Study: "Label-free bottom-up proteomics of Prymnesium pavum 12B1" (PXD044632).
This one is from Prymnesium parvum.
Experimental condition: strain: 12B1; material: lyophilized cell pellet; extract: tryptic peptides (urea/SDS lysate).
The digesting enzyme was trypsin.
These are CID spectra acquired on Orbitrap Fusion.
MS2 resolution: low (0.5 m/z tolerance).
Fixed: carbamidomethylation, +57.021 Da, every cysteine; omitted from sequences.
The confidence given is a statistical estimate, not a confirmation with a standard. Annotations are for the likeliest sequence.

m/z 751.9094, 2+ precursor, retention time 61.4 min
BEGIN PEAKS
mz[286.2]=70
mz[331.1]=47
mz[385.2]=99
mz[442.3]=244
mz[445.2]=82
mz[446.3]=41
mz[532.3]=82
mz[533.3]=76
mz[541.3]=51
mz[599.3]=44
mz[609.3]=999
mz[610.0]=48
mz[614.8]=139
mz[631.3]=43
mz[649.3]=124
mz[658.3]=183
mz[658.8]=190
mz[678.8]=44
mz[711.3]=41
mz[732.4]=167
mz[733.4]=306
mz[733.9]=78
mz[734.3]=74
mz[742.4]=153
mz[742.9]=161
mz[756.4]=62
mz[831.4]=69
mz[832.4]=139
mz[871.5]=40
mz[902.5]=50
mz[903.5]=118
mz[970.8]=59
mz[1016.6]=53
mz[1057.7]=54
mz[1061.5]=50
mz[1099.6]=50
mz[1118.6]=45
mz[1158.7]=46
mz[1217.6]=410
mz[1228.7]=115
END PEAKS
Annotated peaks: 385.2 is y3 | 442.3 is y4 | 541.3 is y5 | 756.4 is y7 | 1057.7 is y10 | 1158.7 is y11 | 446.3 is b5 | 533.3 is b6 | 1061.5 is b11 | 1118.6 is b12 | 742.9 is prec-H2O++
Candidate: TTAATSTLNTVGPIR
Estimated probability: 0.90
Modifications: none
Bond coverage: 7 of 14
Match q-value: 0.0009
Neutral mass: 1501.804 Da